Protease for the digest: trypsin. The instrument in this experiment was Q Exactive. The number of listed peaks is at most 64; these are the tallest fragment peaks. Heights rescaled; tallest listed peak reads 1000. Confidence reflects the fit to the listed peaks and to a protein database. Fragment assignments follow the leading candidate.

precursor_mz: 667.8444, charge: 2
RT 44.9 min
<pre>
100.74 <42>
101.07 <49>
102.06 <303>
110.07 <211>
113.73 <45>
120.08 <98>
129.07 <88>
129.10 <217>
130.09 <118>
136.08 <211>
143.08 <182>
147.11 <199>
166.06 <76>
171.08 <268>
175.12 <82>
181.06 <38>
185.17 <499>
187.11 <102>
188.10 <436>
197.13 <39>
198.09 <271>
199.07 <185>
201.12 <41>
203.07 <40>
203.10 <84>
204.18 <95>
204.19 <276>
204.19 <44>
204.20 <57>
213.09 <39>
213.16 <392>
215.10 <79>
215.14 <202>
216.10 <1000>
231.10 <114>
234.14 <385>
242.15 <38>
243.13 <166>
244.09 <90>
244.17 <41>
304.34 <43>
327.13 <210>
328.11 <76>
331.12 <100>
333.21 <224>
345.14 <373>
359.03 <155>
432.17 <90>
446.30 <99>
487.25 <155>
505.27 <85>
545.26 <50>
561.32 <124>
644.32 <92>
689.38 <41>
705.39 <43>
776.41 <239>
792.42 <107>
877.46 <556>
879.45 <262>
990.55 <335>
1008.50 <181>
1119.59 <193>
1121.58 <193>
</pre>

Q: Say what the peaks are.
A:
m/z 147.11: y1 +K
m/z 234.14: y2 +S
m/z 333.21: y3 +V
m/z 446.30: y4 +I
m/z 561.32: y5 +D
m/z 689.38: y6 +Q
m/z 776.41: y7 +S
m/z 877.46: y8 +T
m/z 990.55: y9 +L
m/z 1119.59: y10 +E
m/z 216.10: b2 +NT
m/z 345.14: b3 +E
m/z 129.10: y1-H2O
m/z 130.09: y1-NH3
m/z 198.09: b2-H2O
m/z 199.07: b2-NH3
m/z 327.13: b3-H2O
m/z 328.11: b3-NH3
m/z 188.10: a2
m/z 185.17: internal IV-CO
m/z 187.11: internal VS
m/z 197.13: internal LT-H2O
m/z 203.10: internal TE-CO
m/z 213.09: internal TE-H2O
m/z 213.16: internal IV
m/z 215.14: internal LT
m/z 231.10: internal TE
m/z 243.13: internal EL
m/z 244.09: internal QD
m/z 331.12: internal SQD
m/z 432.17: internal TSQD
m/z 101.07: Imm-Q
m/z 102.06: Imm-E

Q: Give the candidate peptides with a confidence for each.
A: NTELTSQDIVSK
Estimated confidence: 99%